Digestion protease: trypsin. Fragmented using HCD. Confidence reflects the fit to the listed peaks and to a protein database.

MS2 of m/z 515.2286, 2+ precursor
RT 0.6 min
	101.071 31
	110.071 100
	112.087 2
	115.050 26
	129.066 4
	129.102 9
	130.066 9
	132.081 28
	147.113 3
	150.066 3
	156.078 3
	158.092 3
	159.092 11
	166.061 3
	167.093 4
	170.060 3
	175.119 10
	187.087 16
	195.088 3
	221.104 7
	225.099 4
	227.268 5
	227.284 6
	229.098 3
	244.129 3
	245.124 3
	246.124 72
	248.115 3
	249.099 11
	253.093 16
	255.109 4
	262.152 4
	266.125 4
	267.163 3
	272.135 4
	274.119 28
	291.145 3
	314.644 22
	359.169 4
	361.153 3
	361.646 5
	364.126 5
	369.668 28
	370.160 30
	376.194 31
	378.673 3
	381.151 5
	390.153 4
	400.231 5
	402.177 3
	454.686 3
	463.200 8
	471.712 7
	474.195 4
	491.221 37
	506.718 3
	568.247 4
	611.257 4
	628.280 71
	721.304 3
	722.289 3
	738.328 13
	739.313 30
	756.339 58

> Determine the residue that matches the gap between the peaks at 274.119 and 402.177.
The gap is 128.058, which matches glutamine (Q), residue mass 128.059.

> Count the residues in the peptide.
The peptide has 8 residues.

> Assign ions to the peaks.
101.071  immonium Q
110.071  immonium H
112.087  immonium R-17
158.092  y1-17
159.092  immonium W
175.119  y1
225.099  int(HD-28)
245.124  y2-17
246.124  a2
253.093  int(HD)
262.152  y2
266.125  int(QH)
274.119  b2
314.644  y5^2+
359.169  y3-17
369.668  y6-18^2+
370.160  y6-17^2+
376.194  y3
378.673  y6^2+
381.151  int(QHD)
402.177  b3
463.200  y7-17^2+
471.712  y7^2+
474.195  y4-17
491.221  y4
506.718  p-17^2+
611.257  y5-17
628.280  y5
738.328  y6-18
739.313  y6-17
756.339  y6

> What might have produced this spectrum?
{"SWQHDNSR": "99%"}